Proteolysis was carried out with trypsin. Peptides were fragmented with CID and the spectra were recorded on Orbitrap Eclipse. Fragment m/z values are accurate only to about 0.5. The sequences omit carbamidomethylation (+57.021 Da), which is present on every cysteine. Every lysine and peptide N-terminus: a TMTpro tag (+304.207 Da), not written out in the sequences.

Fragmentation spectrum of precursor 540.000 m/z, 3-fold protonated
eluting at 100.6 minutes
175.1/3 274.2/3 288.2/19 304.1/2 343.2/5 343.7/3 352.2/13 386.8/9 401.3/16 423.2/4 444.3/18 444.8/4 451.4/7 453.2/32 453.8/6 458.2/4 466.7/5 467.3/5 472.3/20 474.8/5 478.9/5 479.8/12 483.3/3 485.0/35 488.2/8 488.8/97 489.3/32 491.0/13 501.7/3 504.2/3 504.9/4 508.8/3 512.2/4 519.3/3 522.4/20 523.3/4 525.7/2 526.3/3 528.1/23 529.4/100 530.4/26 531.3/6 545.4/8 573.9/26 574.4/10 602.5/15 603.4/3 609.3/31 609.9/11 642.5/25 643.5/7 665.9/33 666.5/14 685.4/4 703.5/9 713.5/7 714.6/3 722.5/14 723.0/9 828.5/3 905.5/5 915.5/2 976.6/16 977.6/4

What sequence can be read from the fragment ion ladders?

Since the precursor at m/z 540.000 has charge 3+, its neutral mass is 1616.978 Da.

Stepping through the y ions from the C-terminus, beginning from water plus a proton (19.018):
y1 175.1: +156.1 = R
y2 288.2: +113.1 = L/I
y3 401.3: +113.1 = L/I
y4 472.3: +71.0 = A
y5 529.4: +57.1 = G
y6 642.5: +113.1 = L/I
y 828.5: +186.0 = perhaps W, or A + D, or E + G, or S + V (order unknown)
y 915.5: +87.0 = S
Last y -> MH+ (whole peptide): 702.5 = a stretch that the mass alone does not identify

The b-ion series, read from the N-terminus, with a start of 1.007 (one proton):
b2 489.3: +488.3 = perhaps A + L/I, or P + S, after taking off the terminal +304.21 (order unknown)
b3 602.5: +113.2 = L/I
b4 703.5: +101.0 = T
b6 905.5: +202.0 = perhaps A + M, or D + S, or T + T (order unknown)
b7 976.6: +71.1 = A

From b 905.5, y 828.5 and the neutral mass: 115.0 = D

Sequence with mass gaps: [488.3]LTSDALGALLR. L stands for leucine or isoleucine, which have the same mass.

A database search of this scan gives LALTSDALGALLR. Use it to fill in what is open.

488.3 Da is (tmtpro)-LA, whose residues add up to 488.328.
Calculated mass 1616.979 Da; observed 1616.978 Da.

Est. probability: 99%
Assigned peaks:
175.1: y1+
288.2: y2+
401.3: y3+
472.3: y4+
529.4: y5+
642.5: y6+
828.5: y8+
915.5: y9+
458.2: y9++
508.8: y10++
489.3: b2+
602.5: b3+
703.5: b4+
352.2: b4++
905.5: b6+
453.2: b6++
976.6: b7+
488.8: b7++
545.4: b8++
573.9: b9++
609.3: b10++
665.9: b11++
722.5: b12++
444.3: b6-H2O++
479.8: b7-H2O++
530.4: y5+ M+1
603.4: b3+ M+1
643.5: y6+ M+1
977.6: b7+ M+1